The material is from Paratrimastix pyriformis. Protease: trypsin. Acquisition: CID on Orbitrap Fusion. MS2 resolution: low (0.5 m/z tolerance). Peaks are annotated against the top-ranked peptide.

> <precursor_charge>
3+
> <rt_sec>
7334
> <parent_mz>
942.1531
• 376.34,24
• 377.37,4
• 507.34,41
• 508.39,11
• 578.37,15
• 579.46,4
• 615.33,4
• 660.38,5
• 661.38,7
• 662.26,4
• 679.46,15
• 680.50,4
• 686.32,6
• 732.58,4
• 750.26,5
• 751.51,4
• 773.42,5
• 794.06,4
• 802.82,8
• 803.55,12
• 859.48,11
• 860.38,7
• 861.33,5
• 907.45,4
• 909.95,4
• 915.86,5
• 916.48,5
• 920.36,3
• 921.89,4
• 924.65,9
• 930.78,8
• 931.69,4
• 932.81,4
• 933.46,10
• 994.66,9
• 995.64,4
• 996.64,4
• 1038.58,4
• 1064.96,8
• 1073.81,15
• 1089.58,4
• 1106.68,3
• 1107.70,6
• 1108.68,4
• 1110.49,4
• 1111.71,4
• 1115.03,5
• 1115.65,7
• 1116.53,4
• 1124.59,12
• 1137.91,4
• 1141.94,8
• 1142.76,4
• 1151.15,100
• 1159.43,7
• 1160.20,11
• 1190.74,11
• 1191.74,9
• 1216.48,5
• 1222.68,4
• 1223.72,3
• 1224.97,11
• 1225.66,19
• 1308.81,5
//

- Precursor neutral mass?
  2823.437 Da, calculated as (m/z − 1.00728) × 3.

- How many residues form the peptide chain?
  Residue count: 24.

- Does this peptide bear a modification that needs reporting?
  Yes. Reportable: a TMT 6/10/11-plex tag on the N-terminus and a TMT 6/10/11-plex tag on K24.

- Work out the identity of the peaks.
  376.34 is y1, 377.37 is y1 13C, 507.34 is y2, 508.39 is y2 13C, 578.37 is y3, 579.46 is y3 13C, 615.33 is b4, 679.46 is y4, 680.50 is y4 13C, 732.58 is y5-H2O, 773.42 is b6, 802.82 is b15(2+), 859.48 is b16(2+), 994.66 is y7, 995.64 is y7 13C, 1073.81 is b20(2+), 1089.58 is y8-H2O, 1107.70 is y8, 1108.68 is y8 13C, 1190.74 is b11, 1191.74 is b11 13C, 1224.97 is b23(2+)

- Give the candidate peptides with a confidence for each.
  {"[TMT6plex]-NEAAASSSSGVNTQAILDEATAMK[TMT6plex]": "99%"}